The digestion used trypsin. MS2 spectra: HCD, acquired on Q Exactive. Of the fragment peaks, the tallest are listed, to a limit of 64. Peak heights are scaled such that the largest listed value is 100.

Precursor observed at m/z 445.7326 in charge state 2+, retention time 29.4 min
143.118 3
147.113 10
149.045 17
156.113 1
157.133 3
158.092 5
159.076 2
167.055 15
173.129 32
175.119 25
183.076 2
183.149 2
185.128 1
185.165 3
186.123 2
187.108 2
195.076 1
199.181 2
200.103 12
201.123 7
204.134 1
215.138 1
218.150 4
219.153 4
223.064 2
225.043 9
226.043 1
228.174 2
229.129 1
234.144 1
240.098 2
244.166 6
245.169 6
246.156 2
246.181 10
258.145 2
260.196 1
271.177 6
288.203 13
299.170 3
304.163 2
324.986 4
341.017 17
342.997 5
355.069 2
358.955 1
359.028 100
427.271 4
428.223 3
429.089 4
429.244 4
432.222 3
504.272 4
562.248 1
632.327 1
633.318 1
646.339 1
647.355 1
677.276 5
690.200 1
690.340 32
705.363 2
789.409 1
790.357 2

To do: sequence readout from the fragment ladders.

Precursor m/z 445.7326 at 2+ works out to 889.451 Da neutral mass.

y ladder (C-terminus first), start = water + proton (19.018):
y1 175.119: +156.101 = R
y2 304.163: +129.044 = E
y4 504.272: +200.109 = a gap that could be L/I + S, or T + V
y5 633.318: +129.046 = E
y6 690.340: +57.022 = G
y7 789.409: +99.069 = V
Delta (MH+ - last y): 101.05 = T

The b series is read from the N-terminus and starts from a proton (1.007):
b2 201.123: +200.116 = a gap that could be L/I + S, or T + V
b3 258.145: +57.022 = G

Reading, N- to C-terminus: TVGE[200.109 Da]ER (unresolved stretches are given as masses).

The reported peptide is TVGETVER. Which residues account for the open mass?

200.109 = TV (calculated 200.116)
Total: 889.451 Da calculated, 889.451 Da from the precursor.

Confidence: confident, 99%
Ion assignments:
  158.09 y1-NH3
  173.13 a2
  175.12 y1
  201.12 b2
  258.15 b3
  304.16 y2
  504.27 y4
  633.32 y5
  690.34 y6
  789.41 y7